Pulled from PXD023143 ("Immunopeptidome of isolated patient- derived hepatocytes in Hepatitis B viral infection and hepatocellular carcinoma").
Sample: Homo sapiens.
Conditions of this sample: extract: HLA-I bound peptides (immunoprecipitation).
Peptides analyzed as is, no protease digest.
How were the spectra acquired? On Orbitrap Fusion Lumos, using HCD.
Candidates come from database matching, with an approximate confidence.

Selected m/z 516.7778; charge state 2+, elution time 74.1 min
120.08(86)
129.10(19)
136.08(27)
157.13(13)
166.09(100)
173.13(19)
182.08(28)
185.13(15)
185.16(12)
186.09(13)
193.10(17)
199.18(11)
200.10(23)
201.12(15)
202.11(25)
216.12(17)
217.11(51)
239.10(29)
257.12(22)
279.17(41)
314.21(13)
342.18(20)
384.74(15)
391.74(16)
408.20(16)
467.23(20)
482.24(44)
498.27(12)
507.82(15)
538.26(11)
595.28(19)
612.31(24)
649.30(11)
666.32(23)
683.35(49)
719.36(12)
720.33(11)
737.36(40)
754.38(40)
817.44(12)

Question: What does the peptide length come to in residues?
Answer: Peptide length = 10 residues.

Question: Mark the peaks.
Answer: 166.09 -> y1 +F; 279.17 -> y2 +L; 200.10 -> b2 +AQ; 498.27 -> b5 +QGL; 612.31 -> b6 +N; 683.35 -> b7 +A; 754.38 -> b8 +A; 595.28 -> b6-NH3; 666.32 -> b7-NH3; 737.36 -> b8-NH3; 157.13 -> int AL-CO; 185.13 -> int AL; 186.09 -> int QG; 257.12 -> int QQ; 120.08 -> immonium F

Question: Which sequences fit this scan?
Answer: AQQGLNAALF [99%]

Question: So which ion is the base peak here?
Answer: m/z 166.09: y1, the last residue (F), charge 1+.

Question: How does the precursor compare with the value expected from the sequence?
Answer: m/z calculated: 516.7773. Resulting error: +1.0 ppm.

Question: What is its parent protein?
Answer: Eukaryotic translation initiation factor 5B (EIF5B, O60841), residues 799 to 808.

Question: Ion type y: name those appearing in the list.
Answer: y1 and y2.